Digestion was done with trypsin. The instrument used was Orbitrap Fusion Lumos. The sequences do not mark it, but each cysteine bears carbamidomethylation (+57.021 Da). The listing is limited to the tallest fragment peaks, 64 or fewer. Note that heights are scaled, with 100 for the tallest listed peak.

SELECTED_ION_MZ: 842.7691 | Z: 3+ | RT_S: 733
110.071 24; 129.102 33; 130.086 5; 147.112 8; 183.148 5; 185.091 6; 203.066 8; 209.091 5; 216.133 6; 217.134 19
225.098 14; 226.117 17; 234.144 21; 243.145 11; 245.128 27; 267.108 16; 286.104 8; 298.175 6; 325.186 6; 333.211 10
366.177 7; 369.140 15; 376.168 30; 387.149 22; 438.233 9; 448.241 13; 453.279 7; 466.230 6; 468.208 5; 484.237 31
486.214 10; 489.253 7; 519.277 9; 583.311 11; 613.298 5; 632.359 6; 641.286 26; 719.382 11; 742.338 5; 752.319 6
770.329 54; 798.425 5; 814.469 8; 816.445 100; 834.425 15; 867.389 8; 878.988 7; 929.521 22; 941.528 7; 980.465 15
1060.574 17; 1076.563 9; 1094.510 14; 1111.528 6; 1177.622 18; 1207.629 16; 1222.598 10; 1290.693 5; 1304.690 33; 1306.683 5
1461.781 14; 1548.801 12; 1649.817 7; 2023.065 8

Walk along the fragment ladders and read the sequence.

With m/z 842.7691 and charge 3+, the precursor has a neutral mass of 2525.285 Da.

y-ion series, C-terminus onward, starting at 19.018 (water plus a proton):
y1 147.112: +128.094 = K
y2 234.144: +87.032 = S
y3 333.211: +99.067 = V
y4 448.241: +115.030 = D
y5 519.277: +71.036 = A
y6 632.359: +113.082 = L/I
y7 719.382: +87.023 = S
y8 816.445: +97.063 = P
y9 929.521: +113.076 = L/I
y10 1060.574: +131.053 = M
y11 1207.629: +147.055 = F
y12 1304.690: +97.061 = P
y? 2023.065: +718.375 = a stretch that the mass alone does not identify
Last y ion to MH+: 503.23 = a stretch that the mass alone does not identify

Start at 1.007 (a proton) and follow the b series from the N-terminus:
b2 203.066: +202.059 = a gap, perhaps A + M, or D + S
b? 641.286: +438.220 = a stretch that the mass alone does not identify
b? 770.329: +129.043 = E
b? 867.389: +97.060 = P
b? 980.465: +113.076 = L/I
b? 1094.510: +114.045 = N
b? 1222.598: +128.088 = K

Joining the ladders at b 203.066 and y 2023.065: 301.17 = a stretch that the mass alone does not identify
Joining the ladders at b 641.286 and y 2023.065: 137.05 = H

What the steps support is [gap 202.059][gap 301.17]HEPLNKPFMLPSLADVSK; they leave the rest open. Mass does not tell L from I, so L stands for either.

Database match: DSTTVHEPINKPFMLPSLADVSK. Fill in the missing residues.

202.059 = DS (calculated 202.059)
301.17 = TTV (calculated 301.164)
Peptide mass: 2525.284 Da (calculated).

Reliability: 99%
Peak labels: immonium H = 110.07, y1-H2O+ = 129.10, y1-NH3+ = 130.09, y1+ = 147.11, int. PS = 185.09, b2+ = 203.07, y2-H2O+ = 216.13, int. PF-CO = 217.13, y2+ = 234.14, int. NK = 243.15, int. PF = 245.13, int. HE = 267.11, b3-H2O+ = 286.10, int. LPS = 298.18, int. PIN = 325.19, y3+ = 333.21, int. VHE = 366.18, int. PFM = 376.17, b4-H2O+ = 387.15, y4+ = 448.24, int. PINK = 453.28, int. PSLAD = 484.24, b5-H2O+ = 486.21, int. PFML = 489.25, y5+ = 519.28, int. PSLADV = 583.31, y6+ = 632.36, b6+ = 641.29, y7+ = 719.38, a7+ = 742.34, b7-H2O+ = 752.32, b7+ = 770.33, y8-H2O+ = 798.43, y8+ = 816.45, b8+ = 867.39, y16++ = 878.99, y9+ = 929.52, b9+ = 980.47, y10+ = 1060.57, b10+ = 1094.51, y11+ = 1207.63, b11+ = 1222.60, y12+ = 1304.69, y18+ = 2023.07